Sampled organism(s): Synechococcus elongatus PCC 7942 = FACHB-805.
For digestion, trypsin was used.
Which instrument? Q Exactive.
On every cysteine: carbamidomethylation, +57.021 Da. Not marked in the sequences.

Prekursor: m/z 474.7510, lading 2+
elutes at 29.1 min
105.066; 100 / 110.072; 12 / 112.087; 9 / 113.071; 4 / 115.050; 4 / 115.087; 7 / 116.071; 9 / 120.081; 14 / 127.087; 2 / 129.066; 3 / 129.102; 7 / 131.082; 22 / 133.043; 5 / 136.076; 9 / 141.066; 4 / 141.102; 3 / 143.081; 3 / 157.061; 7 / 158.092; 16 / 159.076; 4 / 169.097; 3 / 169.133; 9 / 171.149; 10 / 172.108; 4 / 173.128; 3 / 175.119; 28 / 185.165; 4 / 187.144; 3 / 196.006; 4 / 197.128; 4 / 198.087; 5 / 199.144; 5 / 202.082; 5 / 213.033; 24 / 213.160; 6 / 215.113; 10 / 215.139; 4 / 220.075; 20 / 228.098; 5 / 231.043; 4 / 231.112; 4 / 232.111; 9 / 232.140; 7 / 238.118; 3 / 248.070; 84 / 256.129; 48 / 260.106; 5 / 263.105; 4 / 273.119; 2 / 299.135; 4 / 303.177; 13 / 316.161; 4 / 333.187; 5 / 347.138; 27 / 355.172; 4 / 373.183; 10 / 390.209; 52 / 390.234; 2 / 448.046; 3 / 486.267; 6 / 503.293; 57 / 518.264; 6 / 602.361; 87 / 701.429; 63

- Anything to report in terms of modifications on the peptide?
  The answer is no.

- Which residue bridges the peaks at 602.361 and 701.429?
  Measured gap 99.068 versus residue mass 99.068: a match to valine (V).

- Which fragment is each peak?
  175.119: y1, 232.140: y2, 333.187: y3, 390.209: y4, 503.293: y5, 602.361: y6, 701.429: y7, 248.070: b2, 347.138: b3, 158.092: y1-NH3, 215.113: y2-NH3, 316.161: y3-NH3, 373.183: y4-NH3, 486.267: y5-NH3, 220.075: a2, 131.082: internal-GT-CO, 141.066: internal-GT-H2O, 159.076: internal-GT, 171.149: internal-VV-CO, 185.165: internal-VL-CO, 199.144: internal-VV, 213.160: internal-VL, 232.111: internal-CV-CO, 260.106: internal-CV, 112.087: R-NH3 immonium, 133.043: C(cam) immonium

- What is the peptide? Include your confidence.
  SCVVLGTGR, 99%

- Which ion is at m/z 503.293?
  It is y5 at m/z 503.293: the last 5 residues (LGTGR), charge 1+.

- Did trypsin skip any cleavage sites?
  It has none.